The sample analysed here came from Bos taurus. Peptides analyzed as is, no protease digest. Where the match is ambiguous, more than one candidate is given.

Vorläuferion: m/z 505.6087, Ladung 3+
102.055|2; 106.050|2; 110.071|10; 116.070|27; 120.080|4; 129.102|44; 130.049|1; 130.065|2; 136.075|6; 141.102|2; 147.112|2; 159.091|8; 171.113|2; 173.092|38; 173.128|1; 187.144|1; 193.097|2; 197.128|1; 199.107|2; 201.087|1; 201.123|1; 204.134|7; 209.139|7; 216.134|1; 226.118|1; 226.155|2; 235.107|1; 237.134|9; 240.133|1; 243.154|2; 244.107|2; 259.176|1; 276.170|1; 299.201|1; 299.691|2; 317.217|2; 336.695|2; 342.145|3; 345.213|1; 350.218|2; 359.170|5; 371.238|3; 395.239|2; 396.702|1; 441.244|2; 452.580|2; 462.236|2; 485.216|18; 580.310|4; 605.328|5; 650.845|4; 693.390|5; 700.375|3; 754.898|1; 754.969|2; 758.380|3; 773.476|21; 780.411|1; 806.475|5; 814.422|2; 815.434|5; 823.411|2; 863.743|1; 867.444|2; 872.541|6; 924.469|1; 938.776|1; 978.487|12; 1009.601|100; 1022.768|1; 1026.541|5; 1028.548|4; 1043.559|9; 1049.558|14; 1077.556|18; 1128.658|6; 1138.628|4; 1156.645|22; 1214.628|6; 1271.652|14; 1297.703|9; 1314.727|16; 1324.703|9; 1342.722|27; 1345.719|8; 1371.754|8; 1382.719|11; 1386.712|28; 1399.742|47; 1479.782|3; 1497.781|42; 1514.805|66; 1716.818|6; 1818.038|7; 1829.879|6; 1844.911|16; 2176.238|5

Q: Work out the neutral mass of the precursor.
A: First m/z − 1.00728, then × 3: 1513.804 Da.

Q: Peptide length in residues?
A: Its length is 13 residues.

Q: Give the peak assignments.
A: y1 +P at 116.07, y2 +G at 173.09, y3 +W at 359.17, y7 at 815.43, y12 at 1386.71, b2 +KS at 216.13, b6 at 700.38, b7 +N at 814.42, b9 +KT at 1043.56, b10 +I at 1156.65, b11 +W at 1342.72, b12 +G at 1399.74, b2-NH3 at 199.11, b9-NH3 at 1026.54, b10-H2O at 1138.63, b11-H2O at 1324.70, b12-NH3 at 1382.72, a11 at 1314.73, a12 at 1371.75, precursor at 1514.81, Imm-H at 110.07, Imm-F at 120.08, Imm-W at 159.09

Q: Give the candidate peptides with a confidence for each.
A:
* KSFLSHNKTIWGP (99%)

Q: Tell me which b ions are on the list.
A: b2, b6, b7, b9, b10, b11 and b12.

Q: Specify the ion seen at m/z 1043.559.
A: m/z 1043.559: b9, the first 9 residues (KSFLSHNKT), charge 1+.

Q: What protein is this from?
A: RUN and FYVE domain containing 2 (RUFY2, A0ABI0NMX8), residues 163 to 175.